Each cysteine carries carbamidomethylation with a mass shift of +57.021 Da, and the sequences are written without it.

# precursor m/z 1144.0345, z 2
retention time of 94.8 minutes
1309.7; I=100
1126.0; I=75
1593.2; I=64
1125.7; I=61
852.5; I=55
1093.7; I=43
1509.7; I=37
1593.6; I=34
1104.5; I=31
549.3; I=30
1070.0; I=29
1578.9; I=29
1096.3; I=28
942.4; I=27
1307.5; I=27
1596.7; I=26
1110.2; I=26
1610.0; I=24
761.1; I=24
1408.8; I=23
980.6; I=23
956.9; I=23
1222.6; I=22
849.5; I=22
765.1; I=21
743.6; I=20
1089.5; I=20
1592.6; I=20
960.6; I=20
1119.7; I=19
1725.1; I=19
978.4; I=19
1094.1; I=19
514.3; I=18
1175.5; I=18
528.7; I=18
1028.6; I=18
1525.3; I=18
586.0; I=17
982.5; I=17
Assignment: SSLSGMQSTVSELQSSSSELSR
Estimated probability: 0.99
PTMs: none
Elemental formula: C90H155N27O40S
Calculated mass: 2286.0645 Da
Mass error: -4.4 ppm
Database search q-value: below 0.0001
Species: Prymnesium parvum
Ion assignments: 852.5 [y8] | 980.6 [y9] | 1093.7 [y10] | 1222.6 [y11] | 1309.7 [y12] | 1408.8 [y13] | 1509.7 [y14] | 1596.7 [y15] | 1725.1 [y16] | 956.9 [y18²⁺] | 978.4 [b10] | 1307.5 [b13] | 1610.0 [b16] | 960.6 [b10-H2O] | 1592.6 [b16-NH3]

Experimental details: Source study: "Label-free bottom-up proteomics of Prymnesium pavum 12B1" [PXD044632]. Biological source: Prymnesium parvum. Conditions of this sample: strain: 12B1; material: lyophilized cell pellet; extract: tryptic peptides (urea/SDS lysate). Proteins were subjected to digestion with trypsin. Run on Orbitrap Fusion, fragmented with CID. The fragment scans are low resolution (about ±0.5 m/z).